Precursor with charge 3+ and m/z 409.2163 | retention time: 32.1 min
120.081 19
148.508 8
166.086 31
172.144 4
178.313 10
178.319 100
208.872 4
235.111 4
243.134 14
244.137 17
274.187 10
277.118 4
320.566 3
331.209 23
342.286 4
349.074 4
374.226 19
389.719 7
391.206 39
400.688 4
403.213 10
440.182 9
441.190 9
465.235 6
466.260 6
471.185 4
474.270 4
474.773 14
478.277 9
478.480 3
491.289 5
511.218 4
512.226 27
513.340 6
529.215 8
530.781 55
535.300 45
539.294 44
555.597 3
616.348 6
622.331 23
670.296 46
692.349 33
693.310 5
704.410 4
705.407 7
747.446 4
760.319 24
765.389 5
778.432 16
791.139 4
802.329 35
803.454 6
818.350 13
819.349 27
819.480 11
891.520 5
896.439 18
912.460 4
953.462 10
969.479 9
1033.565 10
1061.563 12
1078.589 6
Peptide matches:
1) KQGFGSRLGEF | 0.99
Formula: C55H84N16O16
Theoretical neutral mass: 1224.6251 Da
Mass error: +1.6 ppm
Intensity explained: 43%
Bonds covered: 9 of 10
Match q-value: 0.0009
Order taken from the database: K1-Q2
Assigned peaks:
120.081 19 b2-H2O²⁺
148.508 8 n/a
166.086 31 y1
172.144 4 n/a
178.313 10 n/a
178.319 100 n/a
208.872 4 n/a
235.111 4 n/a
243.134 14 n/a
244.137 17 n/a
274.187 10 c2
277.118 4 y2-H2O
320.566 3 n/a
331.209 23 c3
342.286 4 n/a
349.074 4 n/a
374.226 19 n/a
389.719 7 c7²⁺
391.206 39 n/a
400.688 4 n/a
403.213 10 precursor-H2O³⁺
440.182 9 n/a
441.190 9 n/a
465.235 6 y4
466.260 6 b9²⁺
471.185 4 n/a
474.270 4 n/a
474.773 14 c9²⁺
478.277 9 c4
478.480 3 n/a
491.289 5 n/a
511.218 4 n/a
512.226 27 n/a
513.340 6 n/a
529.215 8 n/a
530.781 55 b10²⁺
535.300 45 c5
539.294 44 c10²⁺
555.597 3 n/a
616.348 6 n/a
622.331 23 c6
670.296 46 n/a
692.349 33 z6
693.310 5 n/a
704.410 4 n/a
705.407 7 n/a
747.446 4 n/a
760.319 24 n/a
765.389 5 y7
778.432 16 c7
791.139 4 n/a
802.329 35 n/a
803.454 6 n/a
818.350 13 n/a
819.349 27 n/a
819.480 11 n/a
891.520 5 c8
896.439 18 z8
912.460 4 y8
953.462 10 z9
969.479 9 y9
1033.565 10 n/a
1061.563 12 n/a
1078.589 6 n/a

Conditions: The sample was obtained from Homo sapiens. The study asks whether a non-polymerizing form of uromodulin that keeps the external hydrophobic patch (THP+EHP) exists in urine and serum. Uromodulin was immunoprecipitated from human urine (after removing polymerizing THP) or from serum and digested with trypsin or chymotrypsin to map its C terminus by LC-MS/MS with different fragmentation modes. The sample: method: Orbitrap Fusion Lumos, chymotrypsin digest, EThcD. Enzyme: chymotrypsin. The technique used to fragment the peptides was EThcD.